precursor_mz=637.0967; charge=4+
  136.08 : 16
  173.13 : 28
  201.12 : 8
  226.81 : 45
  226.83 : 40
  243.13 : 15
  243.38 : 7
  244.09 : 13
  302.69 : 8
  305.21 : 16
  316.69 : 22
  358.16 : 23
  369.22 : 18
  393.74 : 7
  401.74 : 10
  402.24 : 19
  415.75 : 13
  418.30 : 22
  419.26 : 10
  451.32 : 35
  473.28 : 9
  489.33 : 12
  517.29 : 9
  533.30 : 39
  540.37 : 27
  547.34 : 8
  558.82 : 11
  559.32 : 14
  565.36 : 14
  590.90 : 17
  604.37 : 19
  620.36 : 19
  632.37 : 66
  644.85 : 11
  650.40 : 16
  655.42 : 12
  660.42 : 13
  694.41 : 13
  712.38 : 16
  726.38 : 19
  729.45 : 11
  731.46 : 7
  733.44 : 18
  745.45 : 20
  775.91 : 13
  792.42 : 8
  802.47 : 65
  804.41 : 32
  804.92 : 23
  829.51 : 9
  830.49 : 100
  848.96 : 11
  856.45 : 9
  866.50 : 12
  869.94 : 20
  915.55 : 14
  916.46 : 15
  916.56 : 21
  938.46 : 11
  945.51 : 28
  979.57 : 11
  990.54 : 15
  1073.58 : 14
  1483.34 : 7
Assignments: y1 451.32; b1 418.30; b13^2 869.94; b10^2 726.38; cleaved tag 305.21; imm Y 136.08; y2 565.36; b11^2 775.91; y3 694.41; b5 866.50; b7^2 558.82; b9^2 644.85; b6 979.57; b2 547.34
Putative peptide: (+304.21)-LEVYGIHN(+0.98)GYVGMIENK(+304.21)
P(correct): 95%
Not ruled out: nothing close
Elemental formula: C103[13C]14H183N23[15N]4O33S
Mass error: +1.3 ppm
Bond coverage: 12 of 16
Taxon: Bdellovibrio bacteriovorus
Neutral mass: 2544.358 Da
Stretches of unproven order: V3-G5, N8-G9, G12-M13

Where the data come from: Digestion enzyme: trypsin. Tandem mass spectra were obtained on Orbitrap Fusion Lumos.